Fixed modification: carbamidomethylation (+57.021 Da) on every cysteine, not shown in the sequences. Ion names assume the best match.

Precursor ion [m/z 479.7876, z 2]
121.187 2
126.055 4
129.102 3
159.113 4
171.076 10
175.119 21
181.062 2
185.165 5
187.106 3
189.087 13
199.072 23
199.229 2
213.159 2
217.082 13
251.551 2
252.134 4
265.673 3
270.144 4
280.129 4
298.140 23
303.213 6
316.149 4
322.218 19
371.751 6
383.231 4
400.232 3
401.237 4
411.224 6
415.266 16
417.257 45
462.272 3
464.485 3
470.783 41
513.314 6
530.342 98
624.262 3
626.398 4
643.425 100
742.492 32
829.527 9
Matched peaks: 175.119 (y1), 303.213 (y2), 417.257 (y3), 530.342 (y4), 265.673 (y4^2+), 643.425 (y5), 322.218 (y5^2+), 742.492 (y6), 371.751 (y6^2+), 829.527 (y7), 415.266 (y7^2+), 217.082 (b2), 316.149 (b3), 400.232 (y3-NH3), 513.314 (y4-NH3), 626.398 (y5-NH3), 199.072 (b2-H2O), 298.140 (b3-H2O), 411.224 (b4-H2O), 189.087 (a2), 470.783 (precursor-H2O^2+), 159.113 (int. SV-CO), 185.165 (int. VL-CO), 187.106 (int. SV), 213.159 (int. VL)
Peptide call: ESVLLNKR (near certain)
Calculated monoisotopic mass: 957.5607 Da; Explained intensity: 91%; From protein: Plasmalemma vesicle-associated protein (PLVAP, Q9BX97); Neutral mass: 957.561 Da; Residues whose order the peaks leave open: none

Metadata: The sample is from Homo sapiens. Protein digestion was performed with trypsin. Fragmentation | HCD.